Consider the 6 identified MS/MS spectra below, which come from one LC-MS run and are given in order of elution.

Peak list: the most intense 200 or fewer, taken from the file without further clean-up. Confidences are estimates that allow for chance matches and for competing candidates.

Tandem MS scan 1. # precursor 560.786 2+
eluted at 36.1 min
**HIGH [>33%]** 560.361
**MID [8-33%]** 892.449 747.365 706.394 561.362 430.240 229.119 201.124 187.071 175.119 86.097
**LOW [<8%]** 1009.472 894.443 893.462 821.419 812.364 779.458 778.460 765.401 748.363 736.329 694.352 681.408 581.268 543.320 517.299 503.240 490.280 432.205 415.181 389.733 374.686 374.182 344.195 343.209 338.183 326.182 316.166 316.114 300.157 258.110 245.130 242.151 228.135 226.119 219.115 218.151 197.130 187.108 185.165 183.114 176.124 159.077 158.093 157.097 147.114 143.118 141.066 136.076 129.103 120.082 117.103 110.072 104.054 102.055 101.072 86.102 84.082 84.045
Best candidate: VEADYLSPAR (prob. 99%)
Matched intensity: 40%
Cleavages seen: 7 of 9
Assigned peaks: 175.119: y1+ | 343.209: y3+ | 430.240: y4+ | 543.320: y5+ | 706.394: y6+ | 821.419: y7+ | 892.449: y8+ | 229.119: b2+ | 300.157: b3+ | 415.181: b4+ | 158.093: y1-NH3+ | 326.182: y3-NH3+ | 201.124: a2+ | 159.077: internal-AD-CO | 187.071: internal-AD | 316.114: internal-EAD | 84.045: imm. E-H2O | 86.097: imm. L/I | 102.055: imm. E | 136.076: imm. Y | 176.124: y1+ iso1

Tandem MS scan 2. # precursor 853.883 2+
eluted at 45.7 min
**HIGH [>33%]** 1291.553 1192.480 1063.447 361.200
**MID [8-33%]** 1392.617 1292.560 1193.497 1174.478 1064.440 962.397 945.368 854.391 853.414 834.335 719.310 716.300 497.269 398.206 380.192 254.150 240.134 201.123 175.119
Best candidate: GSLGTVETQDENDWR (prob. 99%)
Matched intensity: 85%
Cleavages seen: 9 of 14
Assigned peaks: 175.119: y1+ | 361.200: y2+ | 719.310: y5+ | 834.335: y6+ | 962.397: y7+ | 1063.447: y8+ | 1192.480: y9+ | 1291.553: y10+ | 1392.617: y11+ | 945.368: y7-NH3+ | 1174.478: y9-H2O+ | 716.300: y12-H2O++ | 240.134: b3-H2O+ | 398.206: b5-H2O+ | 497.269: b6-H2O+ | 201.123: internal-SL | 1292.560: y10+ iso1

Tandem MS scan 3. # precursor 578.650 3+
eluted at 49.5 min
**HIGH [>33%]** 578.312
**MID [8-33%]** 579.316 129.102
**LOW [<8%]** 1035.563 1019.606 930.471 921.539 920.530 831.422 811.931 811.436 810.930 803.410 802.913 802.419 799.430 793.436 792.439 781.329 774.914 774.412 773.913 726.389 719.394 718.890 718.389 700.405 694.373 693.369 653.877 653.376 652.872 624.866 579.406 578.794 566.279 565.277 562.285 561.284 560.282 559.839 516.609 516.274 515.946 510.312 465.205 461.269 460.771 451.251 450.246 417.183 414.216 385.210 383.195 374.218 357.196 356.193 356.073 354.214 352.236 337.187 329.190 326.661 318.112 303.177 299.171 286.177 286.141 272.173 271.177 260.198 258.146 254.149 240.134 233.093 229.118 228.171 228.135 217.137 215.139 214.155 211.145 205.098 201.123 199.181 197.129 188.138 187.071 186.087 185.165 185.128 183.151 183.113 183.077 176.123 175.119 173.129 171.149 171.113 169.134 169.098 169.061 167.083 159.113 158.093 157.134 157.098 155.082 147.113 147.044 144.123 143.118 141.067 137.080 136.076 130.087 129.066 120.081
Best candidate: LGQMGEVVKVKDGFAR (prob. 99%)
Matched intensity: 39%
Cleavages seen: 12 of 15
Assigned peaks: 175.119: y1+ | 450.246: y4+ | 565.277: y5+ | 693.369: y6+ | 792.439: y7+ | 920.530: y8+ | 460.771: y8++ | 1019.606: y9+ | 559.839: y10++ | 652.872: y12++ | 718.389: y13++ | 810.930: y15++ | 171.113: b2+ | 299.171: b3+ | 158.093: y1-NH3+ | 773.913: y14-NH3++ | 802.419: y15-NH3++ | 143.118: a2+ | 271.177: a3+ | 169.061: internal-GE-H2O | 186.087: internal-GQ | 187.071: internal-GE | 201.123: internal-EV-CO | 205.098: internal-GF | 228.171: internal-VK | 229.118: internal-EV | 286.141: internal-GEV | 318.112: internal-MGE | 385.210: internal-GEVV | 417.183: internal-MGEV | 120.081: imm. F | 144.123: a2+ iso1 | 176.123: y1+ iso1 | 451.251: y4+ iso1 | 461.269: y8++ iso1 | 566.279: y5+ iso1 | 653.376: y12++ iso1 | 653.877: y12++ iso2 | 694.373: y6+ iso1 | 718.890: y13++ iso1 | 719.394: y13++ iso2 | 774.412: y14-NH3++ iso1 | 774.914: y14-NH3++ iso2 | 793.436: y7+ iso1 | 802.913: y15-NH3++ iso1 | 803.410: y15-NH3++ iso2 | 811.436: y15++ iso1 | 811.931: y15++ iso2 | 921.539: y8+ iso1

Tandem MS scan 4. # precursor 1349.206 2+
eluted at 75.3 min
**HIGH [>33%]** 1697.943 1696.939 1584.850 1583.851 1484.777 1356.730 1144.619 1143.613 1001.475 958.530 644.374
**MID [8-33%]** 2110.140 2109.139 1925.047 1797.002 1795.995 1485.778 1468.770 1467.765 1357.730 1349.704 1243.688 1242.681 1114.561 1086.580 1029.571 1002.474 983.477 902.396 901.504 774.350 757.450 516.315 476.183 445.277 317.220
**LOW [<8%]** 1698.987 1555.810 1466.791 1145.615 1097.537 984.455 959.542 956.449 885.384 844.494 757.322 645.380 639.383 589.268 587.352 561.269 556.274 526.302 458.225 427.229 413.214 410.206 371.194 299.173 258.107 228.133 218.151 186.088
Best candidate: MSQELGQQVIVQNVGGAGGSLGAAQVAK (prob. 99%)
Matched intensity: 93%
Cleavages seen: 22 of 27
Assigned peaks: 218.151: y2+ | 317.220: y3+ | 445.277: y4+ | 516.315: y5+ | 587.352: y6+ | 644.374: y7+ | 757.450: y8+ | 844.494: y9+ | 901.504: y10+ | 958.530: y11+ | 1029.571: y12+ | 1086.580: y13+ | 1143.613: y14+ | 1242.681: y15+ | 1356.730: y16+ | 1484.777: y17+ | 1583.851: y18+ | 1696.939: y19+ | 1795.995: y20+ | 2109.139: y23+ | 476.183: b4+ | 589.268: b5+ | 774.350: b7+ | 902.396: b8+ | 1001.475: b9+ | 1114.561: b10+ | 1466.791: y17-H2O+ | 1467.765: y17-NH3+ | 757.322: b7-NH3+ | 885.384: b8-NH3+ | 983.477: b9-H2O+ | 984.455: b9-NH3+ | 1097.537: b10-NH3+ | 561.269: a5+ | 186.088: internal-GQ | 228.133: internal-QV | 258.107: internal-QE | 299.173: internal-LGQ | 371.194: internal-QEL | 413.214: internal-GQQV | 427.229: internal-LGQQ | 458.225: internal-SQEL | 645.380: y7+ iso1 | 1002.474: b9+ iso1 | 1144.619: y14+ iso1 | 1145.615: y14+ iso2 | 1243.688: y15+ iso1 | 1357.730: y16+ iso1 | 1468.770: y17-NH3+ iso1 | 1485.778: y17+ iso1 | 1584.850: y18+ iso1 | 1697.943: y19+ iso1 | 1797.002: y20+ iso1 | 2110.140: y23+ iso1

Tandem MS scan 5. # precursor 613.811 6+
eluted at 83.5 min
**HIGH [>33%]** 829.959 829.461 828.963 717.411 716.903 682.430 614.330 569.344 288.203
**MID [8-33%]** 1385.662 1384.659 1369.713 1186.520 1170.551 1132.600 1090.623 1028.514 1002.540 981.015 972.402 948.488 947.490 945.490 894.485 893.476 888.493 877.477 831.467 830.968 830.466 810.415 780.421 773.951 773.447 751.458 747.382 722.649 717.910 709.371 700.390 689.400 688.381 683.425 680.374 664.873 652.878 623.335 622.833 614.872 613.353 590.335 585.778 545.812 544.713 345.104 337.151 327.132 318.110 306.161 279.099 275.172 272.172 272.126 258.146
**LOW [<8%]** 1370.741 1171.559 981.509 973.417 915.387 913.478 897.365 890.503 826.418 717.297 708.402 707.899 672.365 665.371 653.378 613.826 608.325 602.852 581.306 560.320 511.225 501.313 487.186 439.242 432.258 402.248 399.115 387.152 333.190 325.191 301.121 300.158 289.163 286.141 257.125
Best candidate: VVMEHITTSDGVDYVAANDDIGATITTHHLVINR (prob. 90%)
Matched intensity: 27%
Cleavages seen: 14 of 33
Assigned peaks: 289.163: y2+ | 402.248: y3+ | 501.313: y4+ | 751.458: y6+ | 1090.623: y9+ | 545.812: y9++ | 652.878: y11++ | 716.903: y13++ | 773.447: y14++ | 945.490: y17++ | 981.015: y18++ | 709.371: b6+ | 810.415: b7+ | 1170.551: b11+ | 585.778: b11++ | 1384.659: b13+ | 707.899: y13-H2O++ | 257.125: internal-AAN | 272.126: internal-DGV | 286.141: internal-DIG | 345.104: internal-NDD | 387.152: internal-DGVD | 653.378: y11++ iso1 | 708.402: y13-H2O++ iso1 | 773.951: y14++ iso1 | 981.509: y18++ iso1 | 1171.559: b11+ iso1 | 1385.662: b13+ iso1

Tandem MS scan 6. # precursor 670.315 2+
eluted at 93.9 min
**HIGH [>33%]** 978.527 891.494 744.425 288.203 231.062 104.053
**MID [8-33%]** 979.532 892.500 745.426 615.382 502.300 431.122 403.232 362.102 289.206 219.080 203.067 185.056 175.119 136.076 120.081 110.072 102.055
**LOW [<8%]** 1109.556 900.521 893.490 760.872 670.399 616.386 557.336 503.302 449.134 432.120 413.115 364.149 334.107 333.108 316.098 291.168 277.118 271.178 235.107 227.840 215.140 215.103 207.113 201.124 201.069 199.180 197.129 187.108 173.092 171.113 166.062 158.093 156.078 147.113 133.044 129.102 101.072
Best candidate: DDMSFELVDLR (prob. 99%)
Matched intensity: 86%
Cleavages seen: 9 of 10
Assigned peaks: 175.119: y1+ | 288.203: y2+ | 403.232: y3+ | 502.300: y4+ | 615.382: y5+ | 744.425: y6+ | 891.494: y7+ | 978.527: y8+ | 231.062: b2+ | 362.102: b3+ | 449.134: b4+ | 158.093: y1-NH3+ | 271.178: y2-NH3+ | 431.122: b4-H2O+ | 203.067: a2+ | 334.107: a3+ | 187.108: internal-VD-CO | 201.069: internal-MS-H2O | 207.113: internal-SF-CO | 215.103: internal-VD | 219.080: internal-MS | 235.107: internal-SF | 277.118: internal-FE | 364.149: internal-SFE | 102.055: imm. E | 104.053: imm. M | 120.081: imm. F | 289.206: y2+ iso1 | 503.302: y4+ iso1 | 616.386: y5+ iso1 | 745.426: y6+ iso1 | 892.500: y7+ iso1 | 979.532: y8+ iso1

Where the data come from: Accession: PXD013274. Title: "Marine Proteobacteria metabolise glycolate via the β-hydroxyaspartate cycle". The origin of the sample is Paracoccus denitrificans PD1222. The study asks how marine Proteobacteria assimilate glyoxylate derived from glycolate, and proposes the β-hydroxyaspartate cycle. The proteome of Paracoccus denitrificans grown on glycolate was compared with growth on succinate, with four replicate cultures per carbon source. Conditions of this sample: strain: PD1222; material: cells; time: mid-exponential phase; extract: SDS lysate, tryptic peptides (SP3). The protease used was trypsin. The peptides were measured on Q Exactive.